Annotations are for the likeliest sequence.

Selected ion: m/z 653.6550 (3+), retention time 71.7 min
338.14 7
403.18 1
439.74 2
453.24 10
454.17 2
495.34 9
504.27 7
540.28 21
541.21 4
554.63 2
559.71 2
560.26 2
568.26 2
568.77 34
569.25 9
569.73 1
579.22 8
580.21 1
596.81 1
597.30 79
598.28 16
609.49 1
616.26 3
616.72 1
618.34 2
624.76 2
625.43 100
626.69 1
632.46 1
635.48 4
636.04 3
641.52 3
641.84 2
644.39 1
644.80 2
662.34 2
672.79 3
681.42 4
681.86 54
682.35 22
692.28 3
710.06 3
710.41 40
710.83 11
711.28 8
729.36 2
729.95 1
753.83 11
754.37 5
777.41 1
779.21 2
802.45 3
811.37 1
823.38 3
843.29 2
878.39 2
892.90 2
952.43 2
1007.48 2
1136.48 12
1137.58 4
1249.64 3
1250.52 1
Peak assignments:
- 338.14: y2
- 453.24: y3
- 540.28: y4
- 597.30: y5
- 710.41: y6
- 823.38: y7
- 952.43: y8
- 662.34: b3
- 878.39: b5
- 1136.48: b7
- 568.77: b7^2+
- 1249.64: b8
- 625.43: b8^2+
- 681.86: b9^2+
- 710.83: b10^2+
- 753.83: b11^2+
- 579.22: y5-H2O
- 692.28: y6-H2O
- 802.45: b12-H2O^2+
- 454.17: y3 13C
- 580.21: y5-H2O 13C
- 598.28: y5 13C
- 1137.58: b7 13C
- 1250.52: b8 13C
Candidate: (+304.21)-EEVDTEELLGSDYR
Confidence: near certain, 99%
Calculated monoisotopic mass: 1957.9441 Da
Explained intensity: 77%
Bonds covered: 9 of 13
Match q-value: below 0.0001
Organism: Streptomyces formicae
Neutral mass: 1957.943 Da
Order taken from the database: E1-V3, D4-T5, Y13-R14

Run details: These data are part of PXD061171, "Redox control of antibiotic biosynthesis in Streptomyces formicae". This one is from Streptomyces formicae. The proteins underwent trypsin digestion. Data were collected with CID fragmentation on Orbitrap Eclipse. Fragment masses are of low resolution, good to about 0.5 m/z.